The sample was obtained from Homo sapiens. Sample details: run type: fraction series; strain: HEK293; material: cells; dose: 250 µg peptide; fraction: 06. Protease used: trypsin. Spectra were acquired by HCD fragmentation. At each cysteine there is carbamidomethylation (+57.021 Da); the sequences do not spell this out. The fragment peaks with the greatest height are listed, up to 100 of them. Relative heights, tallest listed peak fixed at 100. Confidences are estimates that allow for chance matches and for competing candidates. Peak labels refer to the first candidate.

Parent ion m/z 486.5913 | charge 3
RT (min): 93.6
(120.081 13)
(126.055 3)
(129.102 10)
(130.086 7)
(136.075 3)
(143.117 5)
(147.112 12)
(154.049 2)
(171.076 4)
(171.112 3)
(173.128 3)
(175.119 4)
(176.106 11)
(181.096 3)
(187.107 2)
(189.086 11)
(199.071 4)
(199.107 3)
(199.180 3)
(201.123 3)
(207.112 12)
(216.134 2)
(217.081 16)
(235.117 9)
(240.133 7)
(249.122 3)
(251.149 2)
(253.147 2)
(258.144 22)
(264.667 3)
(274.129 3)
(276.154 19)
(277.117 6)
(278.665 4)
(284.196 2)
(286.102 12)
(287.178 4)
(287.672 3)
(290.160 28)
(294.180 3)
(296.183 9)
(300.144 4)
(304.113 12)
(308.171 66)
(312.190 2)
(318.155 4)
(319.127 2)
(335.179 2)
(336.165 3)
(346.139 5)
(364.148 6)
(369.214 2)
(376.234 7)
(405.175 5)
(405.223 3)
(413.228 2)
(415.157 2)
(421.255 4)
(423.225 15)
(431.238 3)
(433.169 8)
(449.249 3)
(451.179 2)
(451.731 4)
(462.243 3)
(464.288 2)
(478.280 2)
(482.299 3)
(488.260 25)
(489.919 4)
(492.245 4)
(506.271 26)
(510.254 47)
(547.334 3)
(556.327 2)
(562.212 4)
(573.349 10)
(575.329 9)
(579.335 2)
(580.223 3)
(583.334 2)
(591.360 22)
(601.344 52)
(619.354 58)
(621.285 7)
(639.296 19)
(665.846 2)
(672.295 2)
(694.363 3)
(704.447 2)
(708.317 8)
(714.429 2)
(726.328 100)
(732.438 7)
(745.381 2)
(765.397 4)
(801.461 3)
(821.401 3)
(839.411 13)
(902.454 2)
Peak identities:
120.081 → F immonium
129.102 → y1-H2O
130.086 → y1-NH3
143.117 → a2
147.112 → y1
171.112 → b2
173.128 → int IS-CO
181.096 → int PT-H2O
189.086 → int SE-CO
199.071 → int SE-H2O
199.107 → int PT
201.123 → int IS
217.081 → int SE
235.117 → int HP
249.122 → int FQ[+0.9840]-CO
251.149 → int IH
258.144 → y2-H2O
276.154 → y2
277.117 → int FQ[+0.9840]
286.102 → int SES-H2O
290.160 → b3-H2O
294.180 → int PTI-H2O
304.113 → int SES
308.171 → b3
312.190 → int PTI
318.155 → int HPT-H2O
336.165 → int HPT
346.139 → int ESF-H2O
364.148 → int ESF
405.223 → b4
423.225 → y3
449.249 → int IHPT
451.179 → int SESF
488.260 → b5-H2O
492.245 → y4-H2O
506.271 → b5
510.254 → y4
591.360 → a6
601.344 → b6-H2O
619.354 → b6
621.285 → y5-H2O
639.296 → y5
704.447 → a7
708.317 → y6-H2O
714.429 → b7-H2O
726.328 → y6
732.438 → b7
801.461 → b8-H2O
821.401 → y7-H2O
839.411 → y7
Peptide call: GIHPTIISESFQ[+0.9840]K (very strong)
Modifications: deamidation on Q12 | Molecular formula: C66H104N16O21 | Calculated mass: 1456.7562 Da | Precursor error: -2.8 ppm | From protein: T-complex protein 1 subunit delta (CCT4, P50991)